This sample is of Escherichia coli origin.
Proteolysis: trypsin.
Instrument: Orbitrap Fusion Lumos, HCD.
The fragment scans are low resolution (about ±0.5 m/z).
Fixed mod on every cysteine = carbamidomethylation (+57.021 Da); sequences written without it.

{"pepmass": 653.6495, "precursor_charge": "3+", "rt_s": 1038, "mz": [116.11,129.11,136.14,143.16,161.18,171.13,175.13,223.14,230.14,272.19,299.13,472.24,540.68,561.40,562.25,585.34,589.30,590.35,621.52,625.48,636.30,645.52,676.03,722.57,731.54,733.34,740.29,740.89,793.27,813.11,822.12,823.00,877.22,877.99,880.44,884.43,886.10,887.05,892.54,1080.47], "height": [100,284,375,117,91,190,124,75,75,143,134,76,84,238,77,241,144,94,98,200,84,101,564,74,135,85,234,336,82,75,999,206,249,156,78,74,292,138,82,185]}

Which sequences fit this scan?
STQYETQGYTINNAGRR (0.99)

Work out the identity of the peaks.
* 136.14 = imm. Y
* 161.18 = a2
* 171.13 = b2-H2O
* 175.13 = y1
* 230.14 = y4++
* 299.13 = b3-H2O
* 561.40 = y10++
* 625.48 = y11++
* 676.03 = y12++
* 731.54 = y13-H2O++
* 740.29 = y13++
* 813.11 = y14-H2O++
* 822.12 = y14++
* 886.10 = y15++

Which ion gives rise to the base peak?
mz=822.12; ion=y14++; description=the last 14 residues (YETQGYTINNAGRR), charge 2+

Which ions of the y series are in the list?
y1, y4, y10, y11, y12, y13, y14 and y15.